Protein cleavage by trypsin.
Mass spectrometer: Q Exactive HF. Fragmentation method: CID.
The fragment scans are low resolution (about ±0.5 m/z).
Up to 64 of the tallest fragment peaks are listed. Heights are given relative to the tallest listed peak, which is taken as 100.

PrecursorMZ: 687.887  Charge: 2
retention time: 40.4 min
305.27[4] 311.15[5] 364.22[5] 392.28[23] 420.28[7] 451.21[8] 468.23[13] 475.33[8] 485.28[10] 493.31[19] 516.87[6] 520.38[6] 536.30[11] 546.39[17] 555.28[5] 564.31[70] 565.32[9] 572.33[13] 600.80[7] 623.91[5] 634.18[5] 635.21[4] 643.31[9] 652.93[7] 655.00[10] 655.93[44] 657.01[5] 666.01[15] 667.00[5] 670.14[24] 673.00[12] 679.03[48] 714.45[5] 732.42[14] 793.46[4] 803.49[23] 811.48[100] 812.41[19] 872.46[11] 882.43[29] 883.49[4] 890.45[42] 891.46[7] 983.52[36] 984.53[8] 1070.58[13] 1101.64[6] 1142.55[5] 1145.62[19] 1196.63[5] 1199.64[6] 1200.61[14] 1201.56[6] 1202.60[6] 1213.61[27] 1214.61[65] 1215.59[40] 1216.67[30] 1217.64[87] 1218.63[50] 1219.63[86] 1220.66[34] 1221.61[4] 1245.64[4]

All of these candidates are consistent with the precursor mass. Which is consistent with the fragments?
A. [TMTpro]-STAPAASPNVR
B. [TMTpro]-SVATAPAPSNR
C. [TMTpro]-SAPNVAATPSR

Choice A, [TMTpro]-STAPAASPNVR.

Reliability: high, 99%
Assignments: 811.48 y8; 564.31 b3; 679.03 precursor-H2O^2+; 890.45 b7; 983.52 y10; 882.43 y9; 392.28 b1; 803.49 b6; 493.31 b2; 812.41 y8 13C; 546.39 b3-H2O; 1200.61 b10; 732.42 b5; 572.33 y5; 468.23 y4-NH3; 872.46 b7-H2O; 536.30 a3; 485.28 y4; 565.32 b3 13C; 643.31 y6; 475.33 b2-H2O; 984.53 y10 13C; 891.46 b7 13C; 1201.56 b10 13C; 1101.64 b9; 555.28 y5-NH3; 364.22 a1; 793.46 y8-H2O; 883.49 y9 13C